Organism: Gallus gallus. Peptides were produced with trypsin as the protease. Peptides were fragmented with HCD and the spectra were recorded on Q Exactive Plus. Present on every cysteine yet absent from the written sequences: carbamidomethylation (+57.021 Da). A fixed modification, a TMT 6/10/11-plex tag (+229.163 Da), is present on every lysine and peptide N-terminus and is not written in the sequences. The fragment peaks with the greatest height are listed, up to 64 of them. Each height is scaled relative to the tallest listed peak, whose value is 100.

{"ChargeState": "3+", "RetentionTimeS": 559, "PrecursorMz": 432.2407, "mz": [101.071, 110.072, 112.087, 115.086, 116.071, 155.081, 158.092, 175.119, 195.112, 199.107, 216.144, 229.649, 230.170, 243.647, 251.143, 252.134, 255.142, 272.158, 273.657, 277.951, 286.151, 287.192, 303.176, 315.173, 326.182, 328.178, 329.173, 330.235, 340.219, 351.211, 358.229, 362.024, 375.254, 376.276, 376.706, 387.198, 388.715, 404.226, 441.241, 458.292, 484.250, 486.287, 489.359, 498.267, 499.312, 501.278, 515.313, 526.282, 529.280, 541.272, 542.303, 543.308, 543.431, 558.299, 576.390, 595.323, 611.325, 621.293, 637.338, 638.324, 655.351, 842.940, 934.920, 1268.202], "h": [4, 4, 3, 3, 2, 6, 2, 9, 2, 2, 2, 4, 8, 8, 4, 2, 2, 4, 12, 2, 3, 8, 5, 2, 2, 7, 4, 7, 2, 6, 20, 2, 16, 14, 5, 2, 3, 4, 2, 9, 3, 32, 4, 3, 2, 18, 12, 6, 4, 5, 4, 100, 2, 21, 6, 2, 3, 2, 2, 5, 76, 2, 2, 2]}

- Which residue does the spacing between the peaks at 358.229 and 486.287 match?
  Gap of 128.058 observed, consistent with residue mass 128.059 for glutamine (Q).

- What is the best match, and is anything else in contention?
  GAQGPPGPTGAR
ID confidence: very strong

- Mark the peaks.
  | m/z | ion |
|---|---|
| 543.308 | b4 |
| 655.351 | y7 |
| 486.287 | b3 |
| 558.299 | y6 |
| 358.229 | b2 |
| 501.278 | y5 |
| 515.313 | a4 |
| 458.292 | a3 |
| 175.119 | y1 |
| 230.170 | whole tag |
| 287.192 | b1 |
| 330.235 | a2 |
| 328.178 | y7++ |
| 155.081 | int. GP |
| 526.282 | b4-NH3 |
| 303.176 | y3 |
| 376.706 | y8++ |
| 638.324 | y7-NH3 |
| 541.272 | y6-NH3 |
| 251.143 | y5++ |
| 404.226 | y4 |
| 101.071 | immonium Q |
| 484.250 | y5-NH3 |
| 286.151 | y3-NH3 |
| 112.087 | immonium R-NH3 |
| 195.112 | int. PP |
| 158.092 | y1-NH3 |
| 637.338 | y7-H2O |
| 387.198 | y4-NH3 |
| 252.134 | int. GPP |
| 199.107 | int. PT |
| 340.219 | b2-H2O |

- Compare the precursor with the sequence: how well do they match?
  The deviation from the calculated m/z of 432.2404 is +0.8 ppm.

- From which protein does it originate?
  Collagen type III alpha 1 chain (COL3A1, A0A1D5PE57), residues 683 to 694.